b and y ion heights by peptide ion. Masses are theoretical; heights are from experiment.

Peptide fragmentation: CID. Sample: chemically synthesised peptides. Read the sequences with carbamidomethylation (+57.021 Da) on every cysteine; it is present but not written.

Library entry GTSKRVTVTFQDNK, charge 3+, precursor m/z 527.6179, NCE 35
1. 159.08 ... 1 b2
2. 246.11 ... 1 b3
3. 252.62 ... 1 y4^2
4. 261.16 ... 28 y2
5. 265.66 ... 1 b5^2
6. 315.19 ... 1 b6^2
7. 326.16 ... 2 y5^2
8. 365.71 ... 2 b7^2
9. 374.20 ... 3 b4
10. 376.18 ... 4 y3
11. 376.68 ... 4 y6^2
12. 415.25 ... 4 b8^2
13. 426.22 ... 2 y7^2
14. 465.77 ... 3 b9^2
15. 476.74 ... 1 y8^2
16. 504.24 ... 9 y4
17. 530.30 ... 1 b5
18. 539.31 ... 3 b10^2
19. 603.34 ... 6 b11^2
20. 604.33 ... 5 y10^2
21. 629.37 ... 4 b6
22. 660.85 ... 100 b12^2
23. 668.37 ... 7 y11^2
24. 711.89 ... 19 y12^2
25. 717.87 ... 7 b13^2
26. 730.42 ... 2 b7
27. 752.36 ... 11 y6
28. 762.41 ... 1 y13^2
29. 829.49 ... 5 b8
30. 851.43 ... 3 y7
31. 930.54 ... 1 b9
32. 952.47 ... 1 y8
33. 1051.54 ... 1 y9
34. 1077.61 ... 1 b10
35. 1320.69 ... 1 b12

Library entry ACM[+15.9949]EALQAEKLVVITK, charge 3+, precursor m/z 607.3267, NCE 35
1. 232.08 ... 5 b2
2. 248.16 ... 1 y2
3. 361.24 ... 2 y3
4. 379.11 ... 1 b3
5. 400.78 ... 1 y7^2
6. 460.31 ... 3 y4
7. 465.31 ... 1 y8^2
8. 500.82 ... 3 y9^2
9. 508.15 ... 2 b4
10. 559.38 ... 2 y5
11. 574.76 ... 3 b10^2
12. 579.19 ... 5 b5
13. 621.40 ... 7 y11^2
14. 631.30 ... 1 b11^2
15. 656.91 ... 13 y12^2
16. 672.47 ... 4 y6
17. 680.83 ... 4 b12^2
18. 692.27 ... 2 b6
19. 721.43 ... 19 y13^2
20. 730.37 ... 2 b13^2
21. 794.95 ... 100 y14^2
22. 800.56 ... 1 y7
23. 837.43 ... 2 b15^2
24. 874.97 ... 1 y15^2
25. 891.37 ... 1 b8
26. 929.60 ... 1 y8
27. 1000.64 ... 1 y9
28. 1020.41 ... 1 b9
29. 1128.70 ... 1 y10
30. 1241.78 ... 1 y11

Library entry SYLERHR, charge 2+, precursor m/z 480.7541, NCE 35
1. 175.12 ... 71 y1
2. 251.10 ... 22 b2
3. 299.16 ... 3 y4^2
4. 312.18 ... 39 y2
5. 355.71 ... 12 y5^2
6. 364.19 ... 9 b3
7. 393.70 ... 4 b6^2
8. 437.24 ... 5 y6^2
9. 468.28 ... 23 y3
10. 493.23 ... 6 b4
11. 597.32 ... 7 y4
12. 649.33 ... 38 b5
13. 710.41 ... 5 y5
14. 786.39 ... 100 b6
15. 873.47 ... 1 y6

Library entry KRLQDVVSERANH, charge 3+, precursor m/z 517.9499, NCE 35
1. 156.08 ... 9 y1
2. 171.08 ... 2 y3^2
3. 249.13 ... 3 y4^2
4. 263.68 ... 1 b4^2
5. 270.12 ... 1 y2
6. 285.20 ... 2 b2
7. 313.65 ... 3 y5^2
8. 321.19 ... 9 b5^2
9. 341.16 ... 2 y3
10. 357.17 ... 7 y6^2
11. 370.72 ... 17 b6^2
12. 398.29 ... 9 b3
13. 406.70 ... 22 y7^2
14. 420.26 ... 8 b7^2
15. 456.24 ... 25 y8^2
16. 497.26 ... 24 y4
17. 513.75 ... 1 y9^2
18. 526.35 ... 4 b4
19. 528.30 ... 2 b9^2
20. 577.78 ... 3 y10^2
21. 606.35 ... 6 b10^2
22. 626.30 ... 7 y5
23. 634.32 ... 3 y11^2
24. 641.37 ... 36 b5
25. 698.89 ... 100 b12^2
26. 712.37 ... 9 y12^2
27. 713.33 ... 40 y6
28. 740.44 ... 10 b6
29. 812.40 ... 11 y7
30. 839.51 ... 3 b7
31. 911.47 ... 1 y8
32. 926.54 ... 1 b8
33. 1026.50 ... 1 y9
34. 1055.58 ... 2 b9
35. 1154.55 ... 1 y10
36. 1267.64 ... 1 y11

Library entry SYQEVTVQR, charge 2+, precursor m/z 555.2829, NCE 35
1. 175.12 ... 5 y1
2. 251.10 ... 14 b2
3. 252.15 ... 2 y4^2
4. 301.68 ... 1 y5^2
5. 303.18 ... 30 y2
6. 379.16 ... 12 b3
7. 402.25 ... 36 y3
8. 430.24 ... 89 y7^2
9. 503.29 ... 100 y4
10. 508.20 ... 23 b4
11. 511.77 ... 3 y8^2
12. 602.36 ... 35 y5
13. 607.27 ... 45 b5
14. 708.32 ... 18 b6
15. 731.40 ... 50 y6
16. 807.39 ... 7 b7
17. 859.46 ... 32 y7
18. 935.45 ... 7 b8

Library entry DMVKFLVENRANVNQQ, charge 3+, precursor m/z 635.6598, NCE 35
1. 247.07 ... 2 b2
2. 275.14 ... 3 y2
3. 311.16 ... 1 b5^2
4. 346.14 ... 1 b3
5. 389.18 ... 17 y3
6. 415.22 ... 1 y7^2
7. 417.23 ... 1 b7^2
8. 472.24 ... 2 y8^2
9. 474.24 ... 1 b4
10. 481.75 ... 1 b8^2
11. 488.25 ... 5 y4
12. 536.76 ... 1 y9^2
13. 538.78 ... 1 b9^2
14. 586.29 ... 2 y10^2
15. 602.29 ... 4 y5
16. 616.83 ... 17 b10^2
17. 621.31 ... 4 b5
18. 642.84 ... 1 y11^2
19. 652.34 ... 13 b11^2
20. 673.33 ... 3 y6
21. 709.37 ... 39 b12^2
22. 716.37 ... 2 y12^2
23. 734.39 ... 3 b6
24. 758.90 ... 100 b13^2
25. 780.42 ... 2 y13^2
26. 815.92 ... 44 b14^2
27. 829.43 ... 1 y7
28. 829.95 ... 2 y14^2
29. 833.46 ... 3 b7
30. 879.95 ... 98 b15^2
31. 895.47 ... 1 y15^2
32. 943.47 ... 1 y8
33. 962.50 ... 2 b8
34. 1072.51 ... 1 y9
35. 1076.54 ... 1 b9
36. 1171.58 ... 1 y10
37. 1284.67 ... 1 y11
38. 1303.68 ... 1 b11
39. 1417.73 ... 1 b12
40. 1516.79 ... 1 b13

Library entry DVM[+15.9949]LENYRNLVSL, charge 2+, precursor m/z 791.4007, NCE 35
1. 318.20 ... 2 y3
2. 351.22 ... 1 y6^2
3. 362.14 ... 1 b3
4. 431.29 ... 1 y4
5. 475.22 ... 1 b4
6. 519.24 ... 1 b8^2
7. 545.33 ... 1 y5
8. 554.29 ... 1 y9^2
9. 576.26 ... 4 b9^2
10. 604.26 ... 2 b5
11. 632.80 ... 59 b10^2
12. 682.34 ... 100 b11^2
13. 701.43 ... 3 y6
14. 718.31 ... 4 b6
15. 725.85 ... 27 b12^2
16. 733.89 ... 1 y12^2
17. 864.49 ... 2 y7
18. 881.37 ... 2 b7
19. 978.54 ... 2 y8
20. 1037.47 ... 3 b8
21. 1107.58 ... 1 y9
22. 1151.52 ... 1 b9
23. 1220.66 ... 1 y10
24. 1264.60 ... 8 b10
25. 1363.67 ... 9 b11
26. 1367.70 ... 1 y11
27. 1450.70 ... 1 b12

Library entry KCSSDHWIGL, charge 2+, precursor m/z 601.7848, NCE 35
1. 189.12 ... 1 y2
2. 289.13 ... 1 b2
3. 302.21 ... 5 y3
4. 313.18 ... 1 y5^2
5. 358.15 ... 4 b6^2
6. 376.16 ... 1 b3
7. 414.21 ... 1 y7^2
8. 451.18 ... 61 b7^2
9. 457.72 ... 1 y8^2
10. 463.20 ... 1 b4
11. 488.29 ... 5 y4
12. 507.73 ... 100 b8^2
13. 536.24 ... 40 b9^2
14. 537.74 ... 3 y9^2
15. 578.22 ... 9 b5
16. 625.35 ... 5 y5
17. 715.28 ... 26 b6
18. 740.37 ... 1 y6
19. 827.40 ... 2 y7
20. 901.36 ... 21 b7
21. 914.44 ... 5 y8
22. 1014.45 ... 4 b8
23. 1071.47 ... 1 b9
24. 1074.47 ... 13 y9

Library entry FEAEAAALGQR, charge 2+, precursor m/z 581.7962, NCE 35
1. 175.12 ... 3 y1
2. 277.12 ... 42 b2
3. 303.18 ... 11 y2
4. 308.18 ... 1 y6^2
5. 343.70 ... 1 y7^2
6. 348.16 ... 20 b3
7. 360.20 ... 93 y3
8. 408.22 ... 1 y8^2
9. 443.74 ... 6 y9^2
10. 473.28 ... 51 y4
11. 477.20 ... 25 b4
12. 508.26 ... 1 y10^2
13. 544.32 ... 60 y5
14. 548.24 ... 26 b5
15. 615.36 ... 60 y6
16. 619.27 ... 31 b6
17. 686.39 ... 57 y7
18. 690.31 ... 33 b7
19. 803.39 ... 71 b8
20. 815.44 ... 31 y8
21. 860.41 ... 13 b9
22. 886.47 ... 100 y9
23. 988.47 ... 9 b10
24. 1015.52 ... 1 y10

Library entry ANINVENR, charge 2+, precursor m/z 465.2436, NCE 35
1. 175.12 ... 4 y1
2. 186.09 ... 45 b2
3. 259.14 ... 1 y4^2
4. 289.16 ... 16 y2
5. 299.17 ... 23 b3
6. 316.16 ... 1 y5^2
7. 372.70 ... 20 y6^2
8. 413.21 ... 11 b4
9. 418.20 ... 79 y3
10. 429.73 ... 9 y7^2
11. 512.28 ... 28 b5
12. 517.27 ... 41 y4
13. 631.32 ... 100 y5
14. 641.33 ... 7 b6
15. 744.40 ... 54 y6
16. 755.37 ... 2 b7
17. 858.44 ... 1 y7

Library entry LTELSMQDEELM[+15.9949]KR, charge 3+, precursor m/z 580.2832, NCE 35
1. 175.12 ... 1 y1
2. 215.14 ... 9 b2
3. 225.63 ... 1 y3^2
4. 282.17 ... 1 y4^2
5. 303.21 ... 1 y2
6. 344.18 ... 3 b3
7. 346.69 ... 1 y5^2
8. 411.21 ... 3 y6^2
9. 450.25 ... 1 y3
10. 457.27 ... 3 b4
11. 468.73 ... 1 y7^2
12. 532.76 ... 3 y8^2
13. 544.30 ... 2 b5
14. 563.33 ... 1 y4
15. 598.28 ... 10 y9^2
16. 641.79 ... 40 y10^2
17. 675.34 ... 1 b6
18. 692.38 ... 1 y5
19. 698.33 ... 40 y11^2
20. 762.86 ... 100 y12^2
21. 782.87 ... 1 b13^2
22. 803.40 ... 1 b7
23. 813.38 ... 38 y13^2
24. 821.42 ... 1 y6
25. 918.42 ... 1 b8
26. 936.45 ... 1 y7
27. 1047.47 ... 1 b9
28. 1064.50 ... 1 y8
29. 1289.59 ... 1 b11